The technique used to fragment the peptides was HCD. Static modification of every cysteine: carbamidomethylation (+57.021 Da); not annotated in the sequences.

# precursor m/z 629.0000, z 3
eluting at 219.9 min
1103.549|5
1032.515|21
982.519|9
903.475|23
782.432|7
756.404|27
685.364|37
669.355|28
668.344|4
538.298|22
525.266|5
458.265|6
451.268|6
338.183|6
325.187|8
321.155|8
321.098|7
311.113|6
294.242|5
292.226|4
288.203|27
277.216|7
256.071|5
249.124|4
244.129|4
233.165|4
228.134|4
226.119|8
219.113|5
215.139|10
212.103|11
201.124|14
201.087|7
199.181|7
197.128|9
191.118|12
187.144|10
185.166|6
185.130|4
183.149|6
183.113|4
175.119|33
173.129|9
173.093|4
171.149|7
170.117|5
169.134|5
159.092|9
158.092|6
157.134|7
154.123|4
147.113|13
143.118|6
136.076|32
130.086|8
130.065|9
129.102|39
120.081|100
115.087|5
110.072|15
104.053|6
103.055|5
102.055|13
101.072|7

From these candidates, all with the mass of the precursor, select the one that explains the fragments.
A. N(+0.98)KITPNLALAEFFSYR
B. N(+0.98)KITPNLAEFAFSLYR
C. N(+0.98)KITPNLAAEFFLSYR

B fits best.

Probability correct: 95%
Interpreted peaks: 120.08 imm F, 685.36 y5, 175.12 y1, 136.08 imm Y, 669.36 b6, 756.40 y6, 903.48 y7, 538.30 y4, 1032.52 y8, 201.12 int. SL, 102.06 imm E, 191.12 int. FA-28, 212.10 int. PN, 187.14 int. IT-28, 215.14 int. IT, 173.13 int. SL-28, 982.52 b9, 197.13 int. IT-18, 226.12 b2-18, 321.16 y2-17, 325.19 int. PNL, 782.43 b7, 157.13 int. LA-28, 201.09 int. AE, 451.27 y3, 338.18 y2, 158.09 y1-17, 458.27 b4, 219.11 int. FA, 525.27 int. PNLAE, 1103.55 y9, 244.13 b2, 228.13 int. NL, 183.11 int. SL-18, 173.09 int. AE-28, 668.34 y5-17, 185.13 int. LA